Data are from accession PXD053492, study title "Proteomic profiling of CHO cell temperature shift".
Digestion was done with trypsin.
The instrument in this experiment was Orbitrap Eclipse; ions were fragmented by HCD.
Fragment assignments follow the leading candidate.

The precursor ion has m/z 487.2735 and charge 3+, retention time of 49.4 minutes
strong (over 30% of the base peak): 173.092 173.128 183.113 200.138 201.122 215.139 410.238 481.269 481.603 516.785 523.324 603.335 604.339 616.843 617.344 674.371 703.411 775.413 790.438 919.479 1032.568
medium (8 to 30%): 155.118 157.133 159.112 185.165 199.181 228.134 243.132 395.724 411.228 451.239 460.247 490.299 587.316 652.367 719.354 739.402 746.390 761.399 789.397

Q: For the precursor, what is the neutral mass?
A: M = (m/z − 1.00728) × 3 = 1458.799 Da.

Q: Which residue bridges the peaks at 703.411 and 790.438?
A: The residue matching the gap of 87.027 is serine (S), residue mass 87.032.

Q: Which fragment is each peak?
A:
490.299,y4
604.339,y5
703.411,y6
790.438,y7
395.724,y7^2+
919.479,y8
460.247,y8^2+
1032.568,y9
516.785,y9^2+
616.843,y11^2+
228.134,b2
587.316,y5-NH3
451.239,y8-H2O^2+
410.238,b4-H2O
411.228,b4-NH3
523.324,b5-H2O
652.367,b6-H2O
739.402,b7-H2O
200.138,a2
481.269,precursor-H2O^3+
481.603,precursor-NH3^3+
173.128,int. SI-CO
183.113,int. SI-H2O
201.122,int. SI
215.139,int. LE-CO
243.132,int. LE
617.344,y11^2+ 13C

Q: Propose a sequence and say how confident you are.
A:
1) QVSILESVNTNKK	0.99

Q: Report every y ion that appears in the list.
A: y4, y5, y6, y7, y8, y9 and y11.

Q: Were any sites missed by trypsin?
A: 1 missed: after K12.

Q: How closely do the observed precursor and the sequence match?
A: Theory gives m/z 487.2753; the error is then -3.8 ppm.

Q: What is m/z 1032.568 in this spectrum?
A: Assignment for m/z 1032.568: y9, i.e. the last 9 residues (LESVNTNKK), charge 1+.